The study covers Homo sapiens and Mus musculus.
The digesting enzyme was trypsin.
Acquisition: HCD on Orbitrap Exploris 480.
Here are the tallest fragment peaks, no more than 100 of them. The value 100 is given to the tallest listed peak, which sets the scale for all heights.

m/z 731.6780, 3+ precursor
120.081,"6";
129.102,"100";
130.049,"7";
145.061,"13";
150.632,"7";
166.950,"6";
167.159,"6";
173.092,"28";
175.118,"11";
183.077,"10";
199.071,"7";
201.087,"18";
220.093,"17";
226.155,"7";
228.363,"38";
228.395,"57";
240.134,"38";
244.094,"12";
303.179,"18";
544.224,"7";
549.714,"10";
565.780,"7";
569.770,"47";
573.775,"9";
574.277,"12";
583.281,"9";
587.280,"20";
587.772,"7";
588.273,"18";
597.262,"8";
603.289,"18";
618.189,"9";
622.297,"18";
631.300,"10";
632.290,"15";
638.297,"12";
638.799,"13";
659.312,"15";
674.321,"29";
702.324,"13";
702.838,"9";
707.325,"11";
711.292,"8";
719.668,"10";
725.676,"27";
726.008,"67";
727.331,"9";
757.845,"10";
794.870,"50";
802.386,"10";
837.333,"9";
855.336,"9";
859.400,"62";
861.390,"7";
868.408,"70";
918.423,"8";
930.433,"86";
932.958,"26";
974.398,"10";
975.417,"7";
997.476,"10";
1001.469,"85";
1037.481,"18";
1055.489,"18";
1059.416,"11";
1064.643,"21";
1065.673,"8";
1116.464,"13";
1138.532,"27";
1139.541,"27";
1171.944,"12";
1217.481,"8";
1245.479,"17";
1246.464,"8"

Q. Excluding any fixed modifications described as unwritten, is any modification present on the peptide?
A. No.

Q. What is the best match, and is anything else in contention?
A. EAEKFGQGAHHAAGQAGNEAGR
Estimated confidence: 99%

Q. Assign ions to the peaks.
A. 175.118 (y1), 303.179 (y3), 603.289 (y6), 674.321 (y7), 802.386 (y8), 859.400 (y9), 930.433 (y10), 1001.469 (y11), 1138.532 (y12), 569.770 (y12^2+), 638.297 (y13^2+), 702.324 (y15^2+), 794.870 (y17^2+), 868.408 (y18^2+), 201.087 (b2), 918.423 (b9), 1055.489 (b10), 632.290 (b12^2+), 757.845 (y16-NH3^2+), 183.077 (b2-H2O), 587.280 (b5-H2O), 588.273 (b5-NH3), 1037.481 (b10-H2O), 587.772 (b11-H2O^2+), 659.312 (b13-NH3^2+), 173.092 (a2), 725.676 (p-H2O^3+), 726.008 (p-NH3^3+), 244.094 (internal NE), 120.081 (Imm-F), 638.799 (y13^2+ 13C), 1139.541 (y12 13C)

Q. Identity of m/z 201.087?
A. The ion observed at m/z 201.087 is b2. It represents the first 2 residues (EA), charge 1+.

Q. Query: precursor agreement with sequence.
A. The calculated m/z comes out at 731.6775, for an error of +0.7 ppm.